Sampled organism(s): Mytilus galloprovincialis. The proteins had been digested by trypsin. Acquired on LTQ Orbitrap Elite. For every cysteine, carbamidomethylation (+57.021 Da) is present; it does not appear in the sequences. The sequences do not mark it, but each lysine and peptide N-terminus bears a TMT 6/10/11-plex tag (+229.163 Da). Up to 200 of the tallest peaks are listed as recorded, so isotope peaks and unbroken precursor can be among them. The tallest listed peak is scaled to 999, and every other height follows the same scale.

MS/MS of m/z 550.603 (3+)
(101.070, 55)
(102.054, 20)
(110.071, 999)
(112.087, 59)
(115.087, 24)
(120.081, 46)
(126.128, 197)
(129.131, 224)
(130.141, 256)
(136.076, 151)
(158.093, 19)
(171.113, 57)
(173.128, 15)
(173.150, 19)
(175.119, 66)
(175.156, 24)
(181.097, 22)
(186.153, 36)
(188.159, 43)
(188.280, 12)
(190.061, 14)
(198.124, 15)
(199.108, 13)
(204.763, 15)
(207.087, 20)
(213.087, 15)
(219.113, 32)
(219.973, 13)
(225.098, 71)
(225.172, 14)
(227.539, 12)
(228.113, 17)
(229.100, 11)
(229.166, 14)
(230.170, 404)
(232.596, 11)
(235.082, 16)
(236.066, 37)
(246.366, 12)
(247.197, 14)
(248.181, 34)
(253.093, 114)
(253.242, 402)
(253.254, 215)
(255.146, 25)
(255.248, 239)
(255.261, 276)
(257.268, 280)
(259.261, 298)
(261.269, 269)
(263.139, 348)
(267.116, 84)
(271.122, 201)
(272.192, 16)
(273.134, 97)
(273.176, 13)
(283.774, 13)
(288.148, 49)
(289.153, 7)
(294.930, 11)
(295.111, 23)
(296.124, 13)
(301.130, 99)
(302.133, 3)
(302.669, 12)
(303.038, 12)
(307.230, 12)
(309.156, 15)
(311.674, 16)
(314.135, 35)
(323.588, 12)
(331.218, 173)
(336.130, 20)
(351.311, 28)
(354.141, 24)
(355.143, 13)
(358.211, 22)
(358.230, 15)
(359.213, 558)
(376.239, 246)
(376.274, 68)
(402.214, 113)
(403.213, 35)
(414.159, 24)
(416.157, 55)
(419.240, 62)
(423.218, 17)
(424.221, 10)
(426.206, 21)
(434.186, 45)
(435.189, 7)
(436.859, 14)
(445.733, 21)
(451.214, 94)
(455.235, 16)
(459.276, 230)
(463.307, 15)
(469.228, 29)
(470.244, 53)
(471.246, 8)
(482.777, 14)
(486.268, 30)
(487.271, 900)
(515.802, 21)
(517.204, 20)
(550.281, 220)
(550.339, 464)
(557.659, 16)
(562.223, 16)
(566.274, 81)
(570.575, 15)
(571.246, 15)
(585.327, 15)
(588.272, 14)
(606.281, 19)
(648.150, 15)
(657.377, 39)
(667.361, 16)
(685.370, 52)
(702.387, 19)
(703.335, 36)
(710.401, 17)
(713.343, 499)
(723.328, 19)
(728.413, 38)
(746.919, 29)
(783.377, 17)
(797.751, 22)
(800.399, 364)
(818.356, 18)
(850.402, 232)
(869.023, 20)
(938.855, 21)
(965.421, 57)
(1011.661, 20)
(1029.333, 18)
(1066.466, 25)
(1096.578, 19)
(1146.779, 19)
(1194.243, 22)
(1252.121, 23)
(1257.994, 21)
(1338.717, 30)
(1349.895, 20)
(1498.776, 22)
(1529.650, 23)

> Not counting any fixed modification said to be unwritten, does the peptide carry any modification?
Nope.

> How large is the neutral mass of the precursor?
Applying (m/z − 1.00728) × 3 yields 1648.787 Da.

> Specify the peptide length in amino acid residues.
It has 11 residues.

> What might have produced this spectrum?
EQPTDHYMRPF (0.99)

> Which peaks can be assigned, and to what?
263.139 is y(2) +PF | 419.240 is y(3) +R | 713.343 is y(5) +YM | 850.402 is y(6) +H | 965.421 is y(7) +D | 1066.466 is y(8) +T | 359.213 is b(1) +E | 487.271 is b(2) +Q | 685.370 is b(4) +PT | 800.399 is b(5) +D | 469.228 is b(6)²⁺ +H | 402.214 is y(3)-NH3 | 470.244 is b(2)-NH3 | 667.361 is b(4)-H2O | 783.377 is b(5)-NH3 | 331.218 is a(1) | 459.276 is a(2) | 657.377 is a(4) | 171.113 is internal PT-CO | 181.097 is internal PT-H2O | 199.108 is internal PT | 225.098 is internal DH-CO | 253.093 is internal DH | 267.116 is internal YM-CO | 273.134 is internal HY-CO | 288.148 is internal MR | 295.111 is internal YM | 296.124 is internal PTD-H2O | 301.130 is internal HY | 314.135 is internal PTD | 336.130 is internal TDH-H2O | 354.141 is internal TDH | 416.157 is internal DHY | 451.214 is internal YMR | 517.204 is internal TDHY | 588.272 is internal HYMR | 101.070 is Imm-Q | 102.054 is Imm-E | 110.071 is Imm-H | 112.087 is Imm-R-NH3 | 120.081 is Imm-F | 136.076 is Imm-Y | 230.170 is intact tag | 126.128 is reporter | 129.131 is reporter | 130.141 is reporter | 289.153 is internal MR 13C | 302.133 is internal HY 13C | 403.213 is y(3)-NH3 13C | 471.246 is b(2)-NH3 13C

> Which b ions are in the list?
b1, b2, b4, b5 and b6.

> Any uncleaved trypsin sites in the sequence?
Zero.

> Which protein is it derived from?
DUF229 domain containing protein (MGAL_10B011742, A0A8B6GZP1), residues 288 to 298.

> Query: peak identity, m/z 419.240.
The ion y(3) gives the peak at m/z 419.240; it corresponds to the last 3 residues (RPF), charge 1+.